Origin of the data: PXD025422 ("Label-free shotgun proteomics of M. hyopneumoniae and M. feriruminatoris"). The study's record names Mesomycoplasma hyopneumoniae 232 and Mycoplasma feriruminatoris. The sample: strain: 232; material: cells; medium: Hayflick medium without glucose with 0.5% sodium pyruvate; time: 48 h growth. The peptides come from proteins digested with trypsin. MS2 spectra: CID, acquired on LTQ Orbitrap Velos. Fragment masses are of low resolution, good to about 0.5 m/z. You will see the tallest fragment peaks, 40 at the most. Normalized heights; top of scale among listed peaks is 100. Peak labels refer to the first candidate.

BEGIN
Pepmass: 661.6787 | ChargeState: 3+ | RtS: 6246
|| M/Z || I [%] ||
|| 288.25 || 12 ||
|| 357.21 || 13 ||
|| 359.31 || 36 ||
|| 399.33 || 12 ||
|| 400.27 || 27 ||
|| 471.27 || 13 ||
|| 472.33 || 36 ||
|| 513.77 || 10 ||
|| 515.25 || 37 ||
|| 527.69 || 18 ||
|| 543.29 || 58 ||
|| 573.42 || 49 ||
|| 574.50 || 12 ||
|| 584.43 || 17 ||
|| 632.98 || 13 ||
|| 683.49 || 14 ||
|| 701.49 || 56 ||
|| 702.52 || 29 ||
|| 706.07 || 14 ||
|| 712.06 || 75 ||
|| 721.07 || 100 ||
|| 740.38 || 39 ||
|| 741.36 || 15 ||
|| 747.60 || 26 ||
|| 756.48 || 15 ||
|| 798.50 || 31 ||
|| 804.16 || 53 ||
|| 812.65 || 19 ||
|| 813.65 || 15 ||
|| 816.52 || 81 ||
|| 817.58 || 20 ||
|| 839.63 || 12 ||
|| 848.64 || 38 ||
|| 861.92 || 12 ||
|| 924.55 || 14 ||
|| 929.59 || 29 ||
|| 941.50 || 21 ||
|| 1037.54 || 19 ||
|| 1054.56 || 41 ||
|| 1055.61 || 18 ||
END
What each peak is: y2 +LR 288.25; y3 +A 359.31; y4 +L 472.33; y5 +T 573.42; y7 +GA 701.49; y8 +D 816.52; y9 +I 929.59; y14²⁺ 721.07; b3 +IEN 357.21; b4 +W 543.29; b8 941.50; b9 +I 1054.56; b9²⁺ 527.69; b10²⁺ +I 584.43; b13²⁺ +DGA 706.07; b14²⁺ +T 756.48; b16²⁺ +LA 848.64; y7-H2O 683.49; y8-H2O 798.50; b9-NH3 1037.54; b11-H2O²⁺ 632.98; b14-H2O²⁺ 747.60; b15-H2O²⁺ 804.16; b16-H2O²⁺ 839.63; y5+i 574.50; y7+i 702.52; y8+i 817.58; b9+i 1055.61
Possible peptides:
1) IENWPGDEIIDGATLALR	99%
PTMs: none; Elemental formula: C88H139N23O29; Calculated monoisotopic mass: 1982.0109 Da; Error: +1.7 ppm; Share of listed intensity explained: 75%; Protein match: Thioredoxin reductase (trxB, Q601C1); Protein positions: 47-64; Neutral mass: 1982.014 Da; Residues the ladder does not order: I1-N3, P5-E8, G12-A13, L17-R18